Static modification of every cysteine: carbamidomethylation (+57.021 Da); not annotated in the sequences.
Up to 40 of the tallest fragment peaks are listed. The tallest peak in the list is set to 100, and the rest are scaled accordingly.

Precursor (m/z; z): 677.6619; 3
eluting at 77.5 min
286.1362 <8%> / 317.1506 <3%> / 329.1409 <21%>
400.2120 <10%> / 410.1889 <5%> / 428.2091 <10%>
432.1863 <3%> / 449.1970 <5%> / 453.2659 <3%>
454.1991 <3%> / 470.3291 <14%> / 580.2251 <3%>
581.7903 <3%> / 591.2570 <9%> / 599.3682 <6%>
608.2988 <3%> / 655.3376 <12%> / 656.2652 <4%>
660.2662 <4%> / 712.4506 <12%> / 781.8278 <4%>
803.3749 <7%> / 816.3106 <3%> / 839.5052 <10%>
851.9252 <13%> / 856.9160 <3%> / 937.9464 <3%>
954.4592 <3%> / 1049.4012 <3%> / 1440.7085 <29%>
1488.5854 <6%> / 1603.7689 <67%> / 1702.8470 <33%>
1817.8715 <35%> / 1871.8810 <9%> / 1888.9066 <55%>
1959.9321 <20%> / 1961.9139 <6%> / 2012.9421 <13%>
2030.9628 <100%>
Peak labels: 286.1362 (int ADV) | 329.1409 (b(4)) | 428.2091 (b(5)) | 449.1970 (int ADVY) | 453.2659 (int LEPL) | 470.3291 (y(4)) | 599.3682 (y(5)) | 655.3376 (y(11)²⁺) | 712.4506 (y(6)) | 851.9252 (y(14)²⁺) | 1440.7085 (y(12)) | 1603.7689 (y(13)) | 1702.8470 (y(14)) | 1817.8715 (y(15)) | 1871.8810 (y(16)-NH3) | 1888.9066 (y(16)) | 1959.9321 (y(17)) | 2030.9628 (p)
Peptide call: AAADVYMFANDQLEPLIK plus a sodium ion in place of a proton (+21.982 Da), site not determined
Assignment confidence: 0.90

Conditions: The proteins were cleaved with trypsin.